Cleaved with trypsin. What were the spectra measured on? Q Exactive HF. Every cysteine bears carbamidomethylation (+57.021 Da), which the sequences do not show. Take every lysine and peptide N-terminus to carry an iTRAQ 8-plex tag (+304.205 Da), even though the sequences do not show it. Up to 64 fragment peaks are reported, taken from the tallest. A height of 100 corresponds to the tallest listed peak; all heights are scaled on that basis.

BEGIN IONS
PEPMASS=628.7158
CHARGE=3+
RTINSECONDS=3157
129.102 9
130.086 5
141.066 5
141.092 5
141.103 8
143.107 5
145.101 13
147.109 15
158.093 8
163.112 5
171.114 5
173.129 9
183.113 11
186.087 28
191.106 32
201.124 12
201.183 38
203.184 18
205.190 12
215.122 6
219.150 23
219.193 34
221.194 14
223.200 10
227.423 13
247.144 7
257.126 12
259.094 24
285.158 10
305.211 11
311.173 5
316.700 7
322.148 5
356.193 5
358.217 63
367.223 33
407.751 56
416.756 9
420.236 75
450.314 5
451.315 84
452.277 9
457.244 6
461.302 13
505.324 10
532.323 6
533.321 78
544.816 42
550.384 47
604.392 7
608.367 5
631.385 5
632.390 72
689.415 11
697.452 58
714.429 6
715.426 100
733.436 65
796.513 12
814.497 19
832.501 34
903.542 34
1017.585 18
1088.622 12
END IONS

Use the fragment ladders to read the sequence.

Given a precursor m/z of 628.7158 and a charge of 3+, the neutral mass equals 1883.126 Da.

Starting from water plus a proton (19.018), the y series reads from the C-terminus:
y1 451.315: +432.297 = K(+304.21)
y2 550.384: +99.069 = V
y3 697.452: +147.068 = F
y4 796.513: +99.061 = V
How far from the last y ion to MH+? 1087.62 = a stretch of undetermined residues

b ions, from the N-terminus, starting at a proton (1.007):
b1 420.236: +419.229 = D with the terminal +304.21
b2 533.321: +113.085 = L/I
b3 632.390: +99.069 = V
b4 733.436: +101.046 = T
b5 832.501: +99.065 = V
b6 903.542: +71.041 = A
b7 1017.585: +114.043 = N
b8 1088.622: +71.037 = A

The spectrum matches DIVTVANAVFVK, whose calculated mass is 1883.134 Da. Telling L from I takes more than these masses.

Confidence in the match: high
Ions assigned: y1+ = 451.315; y2+ = 550.384; y3+ = 697.452; y4+ = 796.513; b1+ = 420.236; b2+ = 533.321; b3+ = 632.390; b4+ = 733.436; b5+ = 832.501; b6+ = 903.542; b7+ = 1017.585; b8+ = 1088.622; b4-H2O+ = 715.426; b5-H2O+ = 814.497; a2+ = 505.324; a3+ = 604.392; int(AN-CO) = 158.093; int(VT-CO) = 173.129; int(VT-H2O) = 183.113; int(AN) = 186.087; int(VT) = 201.124; int(VF-CO) = 219.150; int(VF) = 247.144; int(ANA) = 257.126; int(VANA) = 356.193; whole tag = 305.211